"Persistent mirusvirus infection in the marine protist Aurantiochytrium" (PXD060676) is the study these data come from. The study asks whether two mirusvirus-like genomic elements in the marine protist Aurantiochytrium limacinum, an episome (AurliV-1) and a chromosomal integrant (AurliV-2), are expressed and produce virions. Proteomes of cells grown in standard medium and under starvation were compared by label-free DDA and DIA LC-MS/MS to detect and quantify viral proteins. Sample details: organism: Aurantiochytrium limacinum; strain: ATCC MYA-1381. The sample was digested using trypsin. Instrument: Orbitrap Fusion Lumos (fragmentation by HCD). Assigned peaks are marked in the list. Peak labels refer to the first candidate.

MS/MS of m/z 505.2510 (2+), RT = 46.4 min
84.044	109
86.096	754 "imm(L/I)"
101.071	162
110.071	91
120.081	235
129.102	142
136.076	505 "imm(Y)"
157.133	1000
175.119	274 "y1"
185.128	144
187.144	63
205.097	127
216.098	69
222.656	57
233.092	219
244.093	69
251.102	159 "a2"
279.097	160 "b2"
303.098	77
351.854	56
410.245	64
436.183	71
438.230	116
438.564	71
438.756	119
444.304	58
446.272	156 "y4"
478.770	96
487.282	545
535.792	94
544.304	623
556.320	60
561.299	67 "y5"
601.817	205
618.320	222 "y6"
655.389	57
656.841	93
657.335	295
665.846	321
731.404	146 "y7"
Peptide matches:
* YDLGDTLGR (prob. 99%)
Modifications: none
Formula: C43H68N12O16
Precursor error: -0.2 ppm
Bonds covered: 5 of 8
Neutral mass: 1008.487 Da
Termini: one end was not made by the enzyme
Order not fixed by the main ion series: Y1-D2, T6-G8